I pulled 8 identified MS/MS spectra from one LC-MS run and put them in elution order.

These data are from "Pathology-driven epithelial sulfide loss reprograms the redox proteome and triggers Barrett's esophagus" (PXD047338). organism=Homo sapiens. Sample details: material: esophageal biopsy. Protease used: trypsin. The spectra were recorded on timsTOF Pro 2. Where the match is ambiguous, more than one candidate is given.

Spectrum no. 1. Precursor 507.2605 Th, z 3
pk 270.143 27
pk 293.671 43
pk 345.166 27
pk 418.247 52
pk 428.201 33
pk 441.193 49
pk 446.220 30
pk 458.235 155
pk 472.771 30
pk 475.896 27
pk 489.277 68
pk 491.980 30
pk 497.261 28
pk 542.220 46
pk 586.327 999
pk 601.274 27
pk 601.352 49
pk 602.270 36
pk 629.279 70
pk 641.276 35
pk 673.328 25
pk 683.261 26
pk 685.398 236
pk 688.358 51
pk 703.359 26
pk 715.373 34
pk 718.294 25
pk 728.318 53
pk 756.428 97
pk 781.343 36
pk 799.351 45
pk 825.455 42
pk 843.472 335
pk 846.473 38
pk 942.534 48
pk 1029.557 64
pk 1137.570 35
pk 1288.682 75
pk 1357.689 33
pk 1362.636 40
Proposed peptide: GSSSATSVSAVPADRK, 99%
Monoisotopic mass: 1518.7638 Da | Precursor error: -2.7 ppm | Neutral mass: 1518.760 Da
Explained peaks: 293.67 = y5^2 | 418.25 = y3 | 489.28 = y4 | 586.33 = y5 | 685.40 = y6 | 688.36 = y14^2 | 756.43 = y7 | 825.46 = y8-H2O | 843.47 = y8 | 942.53 = y9 | 1029.56 = y10 | 1288.68 = y13 | 1357.69 = y14-H2O

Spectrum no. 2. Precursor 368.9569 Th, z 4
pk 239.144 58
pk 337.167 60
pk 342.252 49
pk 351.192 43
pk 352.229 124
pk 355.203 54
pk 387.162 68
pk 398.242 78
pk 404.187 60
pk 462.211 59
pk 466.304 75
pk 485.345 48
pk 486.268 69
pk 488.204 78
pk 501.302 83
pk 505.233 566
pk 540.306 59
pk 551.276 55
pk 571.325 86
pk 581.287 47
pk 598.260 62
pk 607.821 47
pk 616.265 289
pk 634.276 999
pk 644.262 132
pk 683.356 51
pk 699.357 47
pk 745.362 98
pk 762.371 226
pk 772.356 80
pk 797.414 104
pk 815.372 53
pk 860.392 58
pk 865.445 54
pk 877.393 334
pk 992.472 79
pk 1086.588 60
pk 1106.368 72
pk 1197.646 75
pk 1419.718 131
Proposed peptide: LKQLIDKETNDR, 90%
Monoisotopic mass: 1471.7995 Da | Precursor error: -0.7 ppm | Neutral mass: 1471.798 Da
Explained peaks: 342.25 = a3 | 352.23 = b3-H2O | 387.16 = y3-NH3 | 404.19 = y3 | 466.30 = b4-NH3 | 488.20 = y4-NH3 | 505.23 = y4 | 616.27 = y5-H2O | 634.28 = y5 | 762.37 = y6 | 877.39 = y7

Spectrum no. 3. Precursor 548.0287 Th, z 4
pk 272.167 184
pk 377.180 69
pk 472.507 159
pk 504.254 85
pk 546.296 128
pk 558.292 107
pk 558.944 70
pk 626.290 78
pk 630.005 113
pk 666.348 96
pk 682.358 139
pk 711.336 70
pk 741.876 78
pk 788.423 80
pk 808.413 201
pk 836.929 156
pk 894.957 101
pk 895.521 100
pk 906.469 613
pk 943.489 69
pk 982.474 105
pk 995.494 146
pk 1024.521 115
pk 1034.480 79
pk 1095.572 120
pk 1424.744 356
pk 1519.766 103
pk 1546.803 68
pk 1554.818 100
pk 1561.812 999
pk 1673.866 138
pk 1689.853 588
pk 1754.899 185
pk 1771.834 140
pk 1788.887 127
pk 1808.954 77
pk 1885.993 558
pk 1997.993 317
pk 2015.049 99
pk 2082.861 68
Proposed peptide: SSEPVQHEESIRKPSPEPR, 90%
Monoisotopic mass: 2188.0873 Da | Precursor error: -0.7 ppm | Neutral mass: 2188.086 Da
Explained peaks: 272.17 = y2 | 682.36 = y6 | 836.93 = y14-NH3^2 | 894.96 = b16^2 | 943.49 = y16^2 | 1424.74 = y12 | 1561.81 = y13 | 1689.85 = y14 | 1771.83 = b16-NH3 | 1788.89 = b16 | 1885.99 = y16 | 1997.99 = b18-NH3 | 2015.05 = y17

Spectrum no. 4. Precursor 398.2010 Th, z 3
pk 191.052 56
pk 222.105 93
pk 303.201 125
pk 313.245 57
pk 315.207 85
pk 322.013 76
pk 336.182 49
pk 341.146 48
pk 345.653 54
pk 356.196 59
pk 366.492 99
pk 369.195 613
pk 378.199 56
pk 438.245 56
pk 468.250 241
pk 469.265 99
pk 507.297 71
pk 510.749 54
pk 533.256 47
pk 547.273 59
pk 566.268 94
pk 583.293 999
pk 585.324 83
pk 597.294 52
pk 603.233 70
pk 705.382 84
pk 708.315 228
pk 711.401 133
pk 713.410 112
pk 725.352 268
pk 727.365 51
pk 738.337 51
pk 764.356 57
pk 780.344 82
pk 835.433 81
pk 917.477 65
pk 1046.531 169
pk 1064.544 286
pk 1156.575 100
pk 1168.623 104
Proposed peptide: [Gln->pyro-Glu]-QQELKDVGHR, 85% or anything else, 15%
Monoisotopic mass: 1191.5996 Da | Precursor error: -15.5 ppm | Neutral mass: 1191.581 Da
Explained peaks: 341.15 = a3 | 356.20 = y6^2 | 369.20 = y3 | 468.25 = y8-H2O^2 | 566.27 = y5-NH3 | 583.29 = y5 | 708.32 = b6-NH3 | 711.40 = y6 | 725.35 = b6 | 1064.54 = y9-NH3

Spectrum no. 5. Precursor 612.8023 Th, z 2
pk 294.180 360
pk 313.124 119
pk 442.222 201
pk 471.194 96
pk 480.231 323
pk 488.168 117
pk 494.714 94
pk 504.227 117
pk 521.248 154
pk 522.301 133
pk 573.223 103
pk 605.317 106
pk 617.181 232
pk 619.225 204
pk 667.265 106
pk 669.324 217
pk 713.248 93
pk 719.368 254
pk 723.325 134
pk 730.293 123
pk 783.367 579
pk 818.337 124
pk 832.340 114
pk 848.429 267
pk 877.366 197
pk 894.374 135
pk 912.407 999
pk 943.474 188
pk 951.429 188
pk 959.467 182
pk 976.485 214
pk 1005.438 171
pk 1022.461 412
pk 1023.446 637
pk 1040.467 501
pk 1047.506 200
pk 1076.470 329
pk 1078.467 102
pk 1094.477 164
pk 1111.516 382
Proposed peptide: LAQENM[Oxidation]DLFK, 99%
Monoisotopic mass: 1223.5856 Da | Precursor error: +3.6 ppm | Neutral mass: 1223.590 Da
Explained peaks: 294.18 = y2 | 442.22 = b4 | 522.30 = y4 | 669.32 = y5 | 719.37 = y6-CH4SO | 783.37 = y6 | 818.34 = b7 | 912.41 = y7 | 1022.46 = y8-H2O | 1023.45 = y8-NH3 | 1040.47 = y8 | 1047.51 = y9-CH4SO | 1078.47 = b9 | 1094.48 = y9-NH3 | 1111.52 = y9

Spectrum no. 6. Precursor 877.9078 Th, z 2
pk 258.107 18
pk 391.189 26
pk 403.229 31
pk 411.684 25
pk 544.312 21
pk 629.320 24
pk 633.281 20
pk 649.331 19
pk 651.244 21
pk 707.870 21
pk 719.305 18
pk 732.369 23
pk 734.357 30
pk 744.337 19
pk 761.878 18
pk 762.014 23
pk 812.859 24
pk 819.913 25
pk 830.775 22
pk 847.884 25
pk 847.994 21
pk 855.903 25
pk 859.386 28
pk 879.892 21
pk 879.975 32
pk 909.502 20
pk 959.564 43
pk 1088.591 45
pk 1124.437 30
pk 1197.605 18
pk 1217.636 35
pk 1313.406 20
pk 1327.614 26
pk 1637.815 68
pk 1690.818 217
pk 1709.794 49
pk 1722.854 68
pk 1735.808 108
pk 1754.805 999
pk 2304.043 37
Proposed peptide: M[Oxidation]SSSEEESKIDLLDR, 90%
Monoisotopic mass: 1753.8040 Da | Precursor error: -1.7 ppm | Neutral mass: 1753.801 Da
Explained peaks: 258.11 = b3-CH4SO | 403.23 = y3 | 959.56 = y8 | 1088.59 = y9 | 1217.64 = y10 | 1754.81 = p

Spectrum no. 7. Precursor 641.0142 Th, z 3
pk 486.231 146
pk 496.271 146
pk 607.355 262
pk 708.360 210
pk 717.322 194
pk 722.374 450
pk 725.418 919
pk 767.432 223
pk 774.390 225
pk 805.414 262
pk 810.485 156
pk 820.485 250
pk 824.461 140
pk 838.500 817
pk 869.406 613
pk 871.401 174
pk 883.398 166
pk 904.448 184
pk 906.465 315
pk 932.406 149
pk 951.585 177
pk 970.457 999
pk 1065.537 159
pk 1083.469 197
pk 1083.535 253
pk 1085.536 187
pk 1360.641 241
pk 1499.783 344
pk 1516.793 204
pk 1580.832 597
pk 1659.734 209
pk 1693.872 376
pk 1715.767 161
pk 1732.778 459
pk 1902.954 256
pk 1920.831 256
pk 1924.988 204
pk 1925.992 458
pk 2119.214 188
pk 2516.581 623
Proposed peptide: VKIPEGTILTM[Oxidation]DM[Oxidation]LTVK, 90%
Monoisotopic mass: 1920.0312 Da | Precursor error: -5.4 ppm | Neutral mass: 1920.021 Da
Explained peaks: 722.37 = y6 | 725.42 = b7 | 805.41 = y7-CH4SO | 820.49 = b8-H2O | 838.50 = b8 | 869.41 = y7 | 951.59 = b9 | 970.46 = y8 | 1065.54 = y9-H2O | 1083.54 = y9 | 1516.79 = y14-CH4SO | 1693.87 = y15

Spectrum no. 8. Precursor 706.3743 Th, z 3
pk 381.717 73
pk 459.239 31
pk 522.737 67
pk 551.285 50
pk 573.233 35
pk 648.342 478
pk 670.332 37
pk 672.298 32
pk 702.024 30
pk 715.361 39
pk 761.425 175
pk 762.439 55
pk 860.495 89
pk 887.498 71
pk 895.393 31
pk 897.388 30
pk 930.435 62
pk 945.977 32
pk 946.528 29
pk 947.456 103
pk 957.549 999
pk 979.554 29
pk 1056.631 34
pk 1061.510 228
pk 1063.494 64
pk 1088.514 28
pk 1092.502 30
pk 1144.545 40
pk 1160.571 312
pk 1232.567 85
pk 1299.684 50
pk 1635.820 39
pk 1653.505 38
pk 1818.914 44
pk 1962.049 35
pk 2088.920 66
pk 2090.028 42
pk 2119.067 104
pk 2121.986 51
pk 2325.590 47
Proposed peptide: NKFVQNSENVPVLPFTQR, 90%
Monoisotopic mass: 2116.1065 Da | Precursor error: -2.6 ppm | Neutral mass: 2116.101 Da
Explained peaks: 522.74 = b9-NH3^2 | 551.29 = y4 | 648.34 = y5 | 670.33 = b12-NH3^2 | 761.43 = y6 | 860.50 = y7 | 930.44 = b8-NH3 | 947.46 = b8 | 957.55 = y8 | 1056.63 = y9 | 1061.51 = b9 | 1160.57 = b10 | 1299.68 = y11